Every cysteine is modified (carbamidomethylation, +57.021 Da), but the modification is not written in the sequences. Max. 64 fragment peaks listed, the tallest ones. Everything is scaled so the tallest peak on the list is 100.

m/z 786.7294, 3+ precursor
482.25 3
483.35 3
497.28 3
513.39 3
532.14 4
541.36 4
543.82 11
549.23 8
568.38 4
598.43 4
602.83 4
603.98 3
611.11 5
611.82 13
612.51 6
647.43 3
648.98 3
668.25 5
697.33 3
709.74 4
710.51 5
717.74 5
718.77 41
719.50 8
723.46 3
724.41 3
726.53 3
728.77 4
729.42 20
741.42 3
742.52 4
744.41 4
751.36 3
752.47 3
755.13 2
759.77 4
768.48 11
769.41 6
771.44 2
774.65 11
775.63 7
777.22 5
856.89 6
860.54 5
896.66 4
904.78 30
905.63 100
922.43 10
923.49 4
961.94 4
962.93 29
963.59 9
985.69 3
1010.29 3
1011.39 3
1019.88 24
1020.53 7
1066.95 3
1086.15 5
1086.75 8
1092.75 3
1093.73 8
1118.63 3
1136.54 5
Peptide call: GDFNDPYITLK[+8.0142]PEYEAAQIR[+10.0083]
Conf.: 99%
Matched intensity: 53%
Cleavages seen: 11 of 19
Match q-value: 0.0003
Taxon: Staphylococcus aureus
Annotation:
482.25 3 none
483.35 3 none
497.28 3 y(4)
513.39 3 none
532.14 4 none
541.36 4 none
543.82 11 y(9)^2
549.23 8 b(5)
568.38 4 y(5)
598.43 4 none
602.83 4 none
603.98 3 none
611.11 5 none
611.82 13 y(10)^2
612.51 6 none
647.43 3 none
648.98 3 none
668.25 5 none
697.33 3 y(6)
709.74 4 none
710.51 5 none
717.74 5 none
718.77 41 y(12)^2
719.50 8 none
723.46 3 none
724.41 3 none
726.53 3 none
728.77 4 none
729.42 20 y(18)^3
741.42 3 none
742.52 4 none
744.41 4 none
751.36 3 none
752.47 3 none
755.13 2 none
759.77 4 none
768.48 11 none
769.41 6 none
771.44 2 none
774.65 11 none
775.63 7 none
777.22 5 none
856.89 6 none
860.54 5 y(7)
896.66 4 none
904.78 30 none
905.63 100 y(15)^2
922.43 10 b(8)
923.49 4 b(8) 13C
961.94 4 none
962.93 29 y(16)^2
963.59 9 none
985.69 3 none
1010.29 3 none
1011.39 3 none
1019.88 24 y(17)^2
1020.53 7 none
1066.95 3 none
1086.15 5 none
1086.75 8 none
1092.75 3 none
1093.73 8 none
1118.63 3 none
1136.54 5 b(10)

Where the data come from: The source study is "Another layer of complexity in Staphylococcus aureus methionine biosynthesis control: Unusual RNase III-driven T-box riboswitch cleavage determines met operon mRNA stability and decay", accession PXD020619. The specimen is from Staphylococcus aureus subsp. aureus str. Newman. The proteins had been digested by trypsin. Fragmentation type: CID. Expect fragment mass errors of up to 0.5 m/z.